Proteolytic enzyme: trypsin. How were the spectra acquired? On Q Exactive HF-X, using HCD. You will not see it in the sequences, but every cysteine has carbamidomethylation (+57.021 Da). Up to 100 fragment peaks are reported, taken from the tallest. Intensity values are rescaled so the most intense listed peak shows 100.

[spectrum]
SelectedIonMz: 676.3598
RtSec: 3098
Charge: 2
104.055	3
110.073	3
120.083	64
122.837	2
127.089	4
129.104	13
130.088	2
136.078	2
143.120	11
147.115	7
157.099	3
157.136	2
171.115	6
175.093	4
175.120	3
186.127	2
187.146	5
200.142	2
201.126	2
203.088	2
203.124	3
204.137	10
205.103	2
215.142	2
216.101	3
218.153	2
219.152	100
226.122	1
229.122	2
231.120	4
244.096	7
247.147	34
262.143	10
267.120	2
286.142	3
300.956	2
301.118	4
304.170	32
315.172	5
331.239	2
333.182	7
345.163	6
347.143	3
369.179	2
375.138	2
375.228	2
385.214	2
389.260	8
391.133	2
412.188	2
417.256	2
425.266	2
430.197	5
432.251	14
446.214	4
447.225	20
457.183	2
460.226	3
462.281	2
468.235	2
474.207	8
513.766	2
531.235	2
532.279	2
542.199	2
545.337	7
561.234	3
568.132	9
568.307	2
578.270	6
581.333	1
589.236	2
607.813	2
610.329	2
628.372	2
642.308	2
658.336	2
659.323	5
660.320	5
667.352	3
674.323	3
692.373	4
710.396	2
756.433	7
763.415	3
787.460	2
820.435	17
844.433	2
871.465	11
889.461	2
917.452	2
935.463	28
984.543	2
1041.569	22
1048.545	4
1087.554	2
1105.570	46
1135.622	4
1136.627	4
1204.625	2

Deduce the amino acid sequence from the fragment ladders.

With m/z 676.3598 and charge 2+, the precursor has a neutral mass of 1350.705 Da.

y ladder, read from the C-terminal end, beginning with water plus a proton (19.018):
y1 147.115: +128.097 = K
y2 262.143: +115.028 = D
y3 375.228: +113.085 = L/I
y4 432.251: +57.023 = G
y5 545.337: +113.086 = L/I
y6 692.373: +147.036 = M(+15.99)
y7 763.415: +71.042 = A
y8 820.435: +57.020 = G
y9 935.463: +115.028 = D
y10 1048.545: +113.082 = L/I
y11 1105.570: +57.025 = G
Intact peptide (MH+) less the final y ion: 246.14 = a gap that fits F + V (order open)

The b ladder begins at 1.007 (a proton) and is read from the N-terminus:
b2 247.147: +246.140 = a gap that fits F + V (order open)
b3 304.170: +57.023 = G
b4 417.256: +113.086 = L/I
b5 532.279: +115.023 = D

What the steps support is <246.140>GLDGAM(ox)LGLDK; they leave the rest open. I and L are not distinguished.

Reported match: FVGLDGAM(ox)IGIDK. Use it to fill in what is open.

- FV: calculated 246.137, observed 246.140
Total: 1350.685 Da calculated, 1350.705 Da from the precursor.

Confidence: near certain, 99%
Ions assigned:
mz,ion
104.055,Imm-M
120.083,Imm-F
129.104,y1-H2O+
130.088,y1-NH3+
143.120,internal GL-CO
147.115,y1+
157.099,internal VG
171.115,internal GL
201.126,internal LD-CO
219.152,a2+
229.122,internal LD
244.096,internal DGA
247.147,b2+
262.143,y2+
286.142,internal GLD
304.170,b3+
375.228,y3+
385.214,internal VGLD
389.260,a4+
391.133,internal DGAM(ox)
417.256,b4+
432.251,y4+
468.235,y9++
532.279,b5+
545.337,y5+
628.372,y6-CH4SO+
667.352,precursor-H2O++
692.373,y6+
756.433,y8-CH4SO+
763.415,y7+
820.435,y8+
871.465,y9-CH4SO+
917.452,y9-H2O+
935.463,y9+
984.543,y10-CH4SO+
1041.569,y11-CH4SO+
1048.545,y10+
1087.554,y11-H2O+
1105.570,y11+